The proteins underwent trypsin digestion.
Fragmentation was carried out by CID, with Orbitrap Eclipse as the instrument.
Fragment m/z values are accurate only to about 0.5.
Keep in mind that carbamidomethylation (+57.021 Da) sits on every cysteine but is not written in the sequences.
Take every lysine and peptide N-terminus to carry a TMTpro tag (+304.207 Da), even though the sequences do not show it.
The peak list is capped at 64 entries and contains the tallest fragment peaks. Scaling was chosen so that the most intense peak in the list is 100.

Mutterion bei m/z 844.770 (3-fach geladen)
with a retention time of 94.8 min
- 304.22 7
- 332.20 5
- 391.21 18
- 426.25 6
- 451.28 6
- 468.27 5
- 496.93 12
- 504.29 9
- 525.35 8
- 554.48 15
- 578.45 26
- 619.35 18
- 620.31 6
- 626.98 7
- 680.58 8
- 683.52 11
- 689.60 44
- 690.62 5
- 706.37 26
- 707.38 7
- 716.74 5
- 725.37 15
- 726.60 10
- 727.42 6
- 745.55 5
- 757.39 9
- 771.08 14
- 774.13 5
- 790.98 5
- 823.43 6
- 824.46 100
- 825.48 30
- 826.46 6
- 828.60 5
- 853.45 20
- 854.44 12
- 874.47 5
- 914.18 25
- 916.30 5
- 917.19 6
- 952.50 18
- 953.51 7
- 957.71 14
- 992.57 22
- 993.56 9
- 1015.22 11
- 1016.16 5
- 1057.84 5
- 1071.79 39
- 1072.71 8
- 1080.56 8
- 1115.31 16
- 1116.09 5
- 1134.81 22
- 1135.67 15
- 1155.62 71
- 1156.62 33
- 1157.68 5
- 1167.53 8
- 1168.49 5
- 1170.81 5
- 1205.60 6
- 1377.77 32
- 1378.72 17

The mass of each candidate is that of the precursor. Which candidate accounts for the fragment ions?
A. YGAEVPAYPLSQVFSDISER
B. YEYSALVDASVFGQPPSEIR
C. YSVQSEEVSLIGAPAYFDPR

It is A, YGAEVPAYPLSQVFSDISER. The b and y ions that match come to 18 for A, 3 for B and 3 for C.

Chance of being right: 0.99
Annotation: 304.22 y2, 391.21 y3, 504.29 y4, 619.35 y5, 706.37 y6, 853.45 y7, 952.50 y8, 1080.56 y9, 1167.53 y10, 1377.77 y12, 689.60 y12 2+, 771.08 y13 2+, 468.27 b1, 525.35 b2, 725.37 b4, 824.46 b5, 992.57 b7, 496.93 b7 2+, 1155.62 b8, 683.52 b10 2+, 790.98 b12 2+, 914.18 b14 2+, 957.71 b15 2+, 1015.22 b16 2+, 1071.79 b17 2+, 1115.31 b18 2+, 1170.81 b19-H2O 2+, 578.45 b8 2+ or b3-H2O, 620.31 y5 isotope, 825.48 b5 isotope, 854.44 y7 isotope, 953.51 y8 isotope, 993.56 b7 isotope, 1156.62 b8 isotope, 1168.49 y10 isotope, 1378.72 y12 isotope